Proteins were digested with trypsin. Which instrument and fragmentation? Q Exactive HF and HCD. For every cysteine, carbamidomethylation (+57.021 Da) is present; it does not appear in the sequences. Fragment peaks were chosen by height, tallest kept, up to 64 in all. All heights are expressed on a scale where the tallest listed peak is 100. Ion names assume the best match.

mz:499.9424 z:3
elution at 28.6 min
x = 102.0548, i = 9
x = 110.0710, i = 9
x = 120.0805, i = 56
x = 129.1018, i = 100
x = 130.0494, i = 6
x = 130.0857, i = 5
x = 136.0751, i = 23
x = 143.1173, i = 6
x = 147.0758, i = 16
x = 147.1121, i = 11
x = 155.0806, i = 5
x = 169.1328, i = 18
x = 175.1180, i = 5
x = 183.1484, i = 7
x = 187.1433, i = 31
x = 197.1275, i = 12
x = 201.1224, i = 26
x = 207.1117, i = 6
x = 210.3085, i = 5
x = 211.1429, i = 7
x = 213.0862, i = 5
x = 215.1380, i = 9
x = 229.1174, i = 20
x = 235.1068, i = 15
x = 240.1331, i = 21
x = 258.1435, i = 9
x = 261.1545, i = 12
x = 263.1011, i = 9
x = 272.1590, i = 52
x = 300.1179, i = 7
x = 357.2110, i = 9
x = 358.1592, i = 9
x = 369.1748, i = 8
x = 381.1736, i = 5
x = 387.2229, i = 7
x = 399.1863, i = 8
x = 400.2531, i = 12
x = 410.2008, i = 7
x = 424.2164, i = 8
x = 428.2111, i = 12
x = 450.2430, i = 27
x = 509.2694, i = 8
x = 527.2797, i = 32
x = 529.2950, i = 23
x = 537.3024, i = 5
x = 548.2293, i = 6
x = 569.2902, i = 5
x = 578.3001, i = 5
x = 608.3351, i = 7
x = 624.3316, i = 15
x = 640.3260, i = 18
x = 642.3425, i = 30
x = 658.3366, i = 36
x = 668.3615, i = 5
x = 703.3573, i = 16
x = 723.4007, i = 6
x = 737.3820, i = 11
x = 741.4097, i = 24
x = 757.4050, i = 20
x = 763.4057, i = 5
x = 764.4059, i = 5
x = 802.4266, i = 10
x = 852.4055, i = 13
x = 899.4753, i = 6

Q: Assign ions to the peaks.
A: 102.0548: imm E; 187.1433: a2; 197.1275: b2-H2O; 215.1380: b2; 272.1590: y3; 300.1179: internal-PDS; 358.1592: internal-VEE; 399.1863: internal-PDSV; 400.2531: y4; 428.2111: internal-KPDS; 529.2950: y5; 537.3024: b5-H2O; 569.2902: y11-H2O++; 578.3001: y11++; 624.3316: b6-H2O; 640.3260: y6-H2O; 642.3425: b6; 658.3366: y6; 723.4007: b7-H2O; 741.4097: b7; 757.4050: y7

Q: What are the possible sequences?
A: TIKPDSVVEEKPGV [99%]

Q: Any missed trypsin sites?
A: No.

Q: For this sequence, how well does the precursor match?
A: The theoretical value, m/z 499.9435, yields a relative error of -2.2 ppm.